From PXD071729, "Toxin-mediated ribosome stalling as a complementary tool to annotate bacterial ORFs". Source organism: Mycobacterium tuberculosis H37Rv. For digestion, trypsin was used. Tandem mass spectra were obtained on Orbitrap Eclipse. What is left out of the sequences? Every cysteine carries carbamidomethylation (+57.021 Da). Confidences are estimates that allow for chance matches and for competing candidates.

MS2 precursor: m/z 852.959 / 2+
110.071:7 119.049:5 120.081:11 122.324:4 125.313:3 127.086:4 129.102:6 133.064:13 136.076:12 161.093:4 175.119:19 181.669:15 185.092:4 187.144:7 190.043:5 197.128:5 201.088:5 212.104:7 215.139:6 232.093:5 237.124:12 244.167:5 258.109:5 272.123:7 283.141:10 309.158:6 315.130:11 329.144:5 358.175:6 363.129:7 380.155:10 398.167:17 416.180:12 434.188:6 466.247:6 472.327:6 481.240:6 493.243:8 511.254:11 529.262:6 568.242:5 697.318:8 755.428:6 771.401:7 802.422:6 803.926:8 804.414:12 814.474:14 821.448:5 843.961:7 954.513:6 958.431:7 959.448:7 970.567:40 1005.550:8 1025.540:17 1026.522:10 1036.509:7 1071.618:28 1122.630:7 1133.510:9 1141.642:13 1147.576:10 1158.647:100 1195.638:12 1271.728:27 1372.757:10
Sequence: SGSTTISTGVNEVLLAR, very strong
Mods: none
Monoisotopic mass: 1703.9054 Da
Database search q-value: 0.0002
Protein match: Uncharacterized protein Rv2569c (Rv2569c, P9WL93)
Organism: Mycobacterium tuberculosis
Precursor neutral mass: 1703.903 Da
Ions assigned:
1158.647: y11
970.567: y9
1071.618: y10
1271.728: y12
175.119: y1
814.474: y7
416.180: b5-H2O
315.130: b4-H2O
1372.757: y13
187.144: int. TI-CO
843.961: precursor-H2O 2+
529.262: b6-H2O
215.139: int. TI
472.327: y4
434.188: b5
197.128: int. TI-H2O
232.093: b3